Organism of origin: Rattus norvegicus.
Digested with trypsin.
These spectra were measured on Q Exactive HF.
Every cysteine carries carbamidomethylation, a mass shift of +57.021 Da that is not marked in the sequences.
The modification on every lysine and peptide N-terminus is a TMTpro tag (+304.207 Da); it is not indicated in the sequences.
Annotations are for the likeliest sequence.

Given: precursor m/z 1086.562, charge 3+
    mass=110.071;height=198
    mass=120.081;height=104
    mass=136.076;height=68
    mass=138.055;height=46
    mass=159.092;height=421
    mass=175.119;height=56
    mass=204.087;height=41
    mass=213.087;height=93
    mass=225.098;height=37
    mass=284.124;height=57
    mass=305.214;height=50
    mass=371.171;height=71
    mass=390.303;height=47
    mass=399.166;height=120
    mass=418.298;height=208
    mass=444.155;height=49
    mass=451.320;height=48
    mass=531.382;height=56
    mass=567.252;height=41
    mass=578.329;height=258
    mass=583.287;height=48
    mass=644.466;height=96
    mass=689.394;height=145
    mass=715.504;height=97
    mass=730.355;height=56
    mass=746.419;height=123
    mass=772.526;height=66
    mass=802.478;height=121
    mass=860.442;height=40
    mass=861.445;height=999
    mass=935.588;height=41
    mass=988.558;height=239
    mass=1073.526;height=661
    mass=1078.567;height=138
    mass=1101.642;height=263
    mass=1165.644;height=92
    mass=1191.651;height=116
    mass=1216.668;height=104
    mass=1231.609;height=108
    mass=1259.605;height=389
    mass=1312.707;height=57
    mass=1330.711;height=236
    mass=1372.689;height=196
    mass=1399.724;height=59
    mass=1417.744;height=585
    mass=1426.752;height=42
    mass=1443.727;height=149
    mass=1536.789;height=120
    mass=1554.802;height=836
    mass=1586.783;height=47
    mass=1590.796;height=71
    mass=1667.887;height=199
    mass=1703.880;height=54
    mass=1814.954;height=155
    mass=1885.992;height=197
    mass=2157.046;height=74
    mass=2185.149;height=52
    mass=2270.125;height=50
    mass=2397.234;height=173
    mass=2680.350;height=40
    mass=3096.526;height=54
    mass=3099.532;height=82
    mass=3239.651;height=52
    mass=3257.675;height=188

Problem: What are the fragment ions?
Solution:
y1	175.119
y6	689.394
y7	802.478
y8	988.558
y9	1101.642
y10	1216.668
y11	1330.711
y12	1417.744
y13	1554.802
y14	1667.887
y15	1814.954
y16	1885.992
y18	2185.149
y20	2397.234
y23	2680.350
b1	418.298
b2	578.329
b4	746.419
b5	861.445
b7	1073.526
b8	1259.605
b9	1372.689
b10	1443.727
b11	1590.796
b12	1703.880
b16	2157.046
b17	2270.125
y11-H2O	1312.707
y12-H2O	1399.724
y13-H2O	1536.789
a1	390.303
a8	1231.609
precursor	3257.675
int(DP)	213.087
int(HS)	225.098
int(PAD)	284.124
int(PDW)	399.166
int(CPAD)	444.155
int(PDWIA)	583.287
int(PDWIAF)	730.355
immonium H	110.071
immonium F	120.081
immonium W	159.092
intact tag	305.214

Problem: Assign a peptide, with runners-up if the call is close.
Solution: LCPADPDWIAFIHSNDIWISNLVTR
Posterior probability: 99%

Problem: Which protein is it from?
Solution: dipeptidyl-peptidase IV (Dpp8, A6J5D8), residues 214 to 238.

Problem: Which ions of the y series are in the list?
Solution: y1, y6, y7, y8, y9, y10, y11, y12, y13, y14, y15, y16, y18, y20 and y23.